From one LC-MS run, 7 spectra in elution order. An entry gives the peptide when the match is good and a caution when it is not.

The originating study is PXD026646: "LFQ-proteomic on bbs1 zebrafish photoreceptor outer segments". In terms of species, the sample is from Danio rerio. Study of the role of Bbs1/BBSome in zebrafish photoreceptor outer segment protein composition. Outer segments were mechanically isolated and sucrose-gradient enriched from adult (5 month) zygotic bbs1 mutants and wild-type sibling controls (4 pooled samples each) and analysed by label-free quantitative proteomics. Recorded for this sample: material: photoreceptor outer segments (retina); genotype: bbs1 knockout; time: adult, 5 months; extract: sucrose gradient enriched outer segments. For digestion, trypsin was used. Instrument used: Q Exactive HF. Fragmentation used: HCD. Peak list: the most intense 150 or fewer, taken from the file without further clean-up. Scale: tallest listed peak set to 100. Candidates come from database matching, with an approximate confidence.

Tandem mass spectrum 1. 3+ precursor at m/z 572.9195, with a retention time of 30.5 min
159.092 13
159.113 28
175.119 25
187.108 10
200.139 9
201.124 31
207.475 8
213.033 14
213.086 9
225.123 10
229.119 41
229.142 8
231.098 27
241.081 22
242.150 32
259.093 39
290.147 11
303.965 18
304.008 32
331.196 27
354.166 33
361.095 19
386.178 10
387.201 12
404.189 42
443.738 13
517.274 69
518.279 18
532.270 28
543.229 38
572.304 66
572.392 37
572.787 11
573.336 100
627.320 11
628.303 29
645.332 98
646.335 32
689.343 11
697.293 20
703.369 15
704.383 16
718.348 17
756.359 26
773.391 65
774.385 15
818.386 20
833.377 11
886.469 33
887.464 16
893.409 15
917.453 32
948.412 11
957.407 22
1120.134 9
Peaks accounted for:
159.092,immonium W
331.196,y3
532.270,y5
543.229,b5
697.293,b7
718.348,y6
833.377,y7
948.412,y8
What it could be:
  HYQGGPGADDWSNPSK with an M+1 precursor: probable
Intensity explained: 12%
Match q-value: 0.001
Protein match: Protein-serine/threonine kinase (pdk3a, A0A2R8QMA3)
Organism: Danio rerio
Neutral mass: 1715.737 Da (M+1 peak)
Stretches of unproven order: H1-G5, P6-G7, S12-N13, P14-K16

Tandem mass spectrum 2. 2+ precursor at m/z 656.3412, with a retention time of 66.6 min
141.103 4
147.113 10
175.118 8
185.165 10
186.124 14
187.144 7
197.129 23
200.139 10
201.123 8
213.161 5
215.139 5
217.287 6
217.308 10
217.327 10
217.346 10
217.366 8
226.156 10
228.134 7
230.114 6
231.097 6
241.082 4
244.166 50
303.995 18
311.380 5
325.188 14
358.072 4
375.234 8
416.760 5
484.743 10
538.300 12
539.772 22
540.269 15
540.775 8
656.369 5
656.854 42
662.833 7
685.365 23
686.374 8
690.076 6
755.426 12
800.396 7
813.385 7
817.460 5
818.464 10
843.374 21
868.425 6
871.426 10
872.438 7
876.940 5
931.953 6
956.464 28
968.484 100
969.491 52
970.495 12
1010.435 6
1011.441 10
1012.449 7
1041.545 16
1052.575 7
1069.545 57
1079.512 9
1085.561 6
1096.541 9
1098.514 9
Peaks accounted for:
175.118,y1
187.144,a2
197.129,b2-H2O
215.139,b2
325.188,b3-H2O
375.234,y3
484.743,y8++
538.300,y4
539.772,y9-H2O++
540.269,y9-H2O++ isotope
540.775,y9-H2O++ 2nd isotope
685.365,y5
686.374,y5 isotope
800.396,y6
871.426,y7
968.484,y8
969.491,y8 isotope
970.495,y8 2nd isotope
1079.512,y9-NH3
1096.541,y9
What it could be:
  LTQPADFYSLR with an M+1 precursor: secure
Intensity explained: 42%
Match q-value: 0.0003
Protein match: Mitochondrial inner membrane m-AAA protease component paraplegin (spg7, E7F2S4)
Organism: Danio rerio
Neutral mass: 1310.668 Da (M+1 peak)
Stretches of unproven order: L1-T2, S9-L10

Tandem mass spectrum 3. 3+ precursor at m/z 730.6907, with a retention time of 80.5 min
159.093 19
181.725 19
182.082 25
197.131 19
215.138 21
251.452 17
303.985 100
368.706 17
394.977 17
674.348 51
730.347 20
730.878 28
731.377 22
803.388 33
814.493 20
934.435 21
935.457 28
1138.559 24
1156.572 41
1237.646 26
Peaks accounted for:
215.138,a2
674.348,y6
803.388,y7
934.435,y8
1138.559,b10-H2O
1156.572,b10
What it could be:
  ELYLSHNGIEVMEGLENNK with an M+1 precursor: uncertain
Neutral mass: 2189.050 Da (M+1 peak)

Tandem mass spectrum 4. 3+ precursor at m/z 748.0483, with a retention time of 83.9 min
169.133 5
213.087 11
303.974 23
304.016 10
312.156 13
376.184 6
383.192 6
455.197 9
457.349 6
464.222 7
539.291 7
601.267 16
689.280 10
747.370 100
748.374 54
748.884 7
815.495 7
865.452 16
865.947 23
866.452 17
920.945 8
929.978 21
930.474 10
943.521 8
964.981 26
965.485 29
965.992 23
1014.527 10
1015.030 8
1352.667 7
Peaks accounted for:
213.087,b2
312.156,b3
383.192,b4
865.452,y15++
865.947,y15++ isotope
866.452,y15++ 2nd isotope
1014.527,y18++
1015.030,y18++ isotope
What it could be:
  DPVAQGDAVVQTLEQETQRR with an M+2 precursor: uncertain
Neutral mass: 2241.123 Da (M+2 peak)

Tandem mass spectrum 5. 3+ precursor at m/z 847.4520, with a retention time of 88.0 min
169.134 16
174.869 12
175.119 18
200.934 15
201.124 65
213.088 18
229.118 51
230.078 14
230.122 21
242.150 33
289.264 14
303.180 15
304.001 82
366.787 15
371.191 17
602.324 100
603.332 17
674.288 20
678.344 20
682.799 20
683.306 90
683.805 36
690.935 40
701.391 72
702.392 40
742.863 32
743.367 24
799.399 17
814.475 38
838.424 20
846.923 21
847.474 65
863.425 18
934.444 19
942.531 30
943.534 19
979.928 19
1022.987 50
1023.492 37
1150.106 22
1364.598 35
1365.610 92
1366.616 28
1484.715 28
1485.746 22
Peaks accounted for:
175.119,y1
242.150,b2
303.180,y2
371.191,b3
602.324,y5
603.332,y5 isotope
678.344,b11++
701.391,y6
702.392,y6 isotope
742.863,b12++
743.367,b12++ isotope
799.399,b13++
814.475,y7
863.425,b14++
942.531,y8
943.534,y8 isotope
1484.715,b12
What it could be:
  LQETELRNEELELQLVGLEQR with an M+1 precursor: secure
Intensity explained: 36%
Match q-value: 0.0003
Protein match: Homer protein homolog 1 isoform X1 (homer1, A0AC58IBU4)
Organism: Danio rerio
Neutral mass: 2539.334 Da (M+1 peak)
Stretches of unproven order: L1-Q2, T4-L11, G17-E19

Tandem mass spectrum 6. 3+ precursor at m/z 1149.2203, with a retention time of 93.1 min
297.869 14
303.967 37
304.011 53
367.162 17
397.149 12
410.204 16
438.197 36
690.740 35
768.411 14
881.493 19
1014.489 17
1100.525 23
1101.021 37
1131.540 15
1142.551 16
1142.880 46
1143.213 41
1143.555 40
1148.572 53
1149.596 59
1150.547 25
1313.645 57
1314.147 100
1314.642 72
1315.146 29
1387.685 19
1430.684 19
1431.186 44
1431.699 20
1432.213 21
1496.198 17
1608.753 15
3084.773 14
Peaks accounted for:
367.162,b4-NH3
438.197,b5-NH3
768.411,y6
881.493,y7
1014.489,b10
1100.525,y20++
1101.021,y20++ isotope
1142.551,prec-H2O+++
1142.880,prec-NH3+++
1143.213,prec-NH3+++ isotope
1143.555,prec-NH3+++ 2nd isotope
1313.645,y24++
1314.147,y24++ isotope
1314.642,y24++ 2nd isotope
1315.146,y24++ 3rd isotope
1430.684,y26++
1431.186,y26++ isotope
1431.699,y26++ 2nd isotope
1432.213,y26++ 3rd isotope
What it could be:
  QTGPAESFPVMVGDM[Oxidation]DNTGSLNAQVIHQLTNR with an M+2 precursor: uncertain
Neutral mass: 3444.639 Da (M+2 peak)

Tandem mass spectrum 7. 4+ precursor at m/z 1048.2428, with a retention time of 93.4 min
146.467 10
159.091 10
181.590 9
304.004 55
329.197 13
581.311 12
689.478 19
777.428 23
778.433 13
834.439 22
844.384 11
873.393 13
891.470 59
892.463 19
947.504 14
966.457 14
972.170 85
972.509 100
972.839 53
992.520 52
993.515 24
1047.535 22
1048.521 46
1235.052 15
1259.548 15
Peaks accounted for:
581.311,y5
777.428,y7
778.433,y7 isotope
891.470,y9
992.520,y10
993.515,y10 isotope
What it could be:
  YDPSTSLDIQNNGHSFQVSFVDDQNSSTLTGGPVTGTFR with an M+1 precursor: uncertain
Neutral mass: 4188.942 Da (M+1 peak)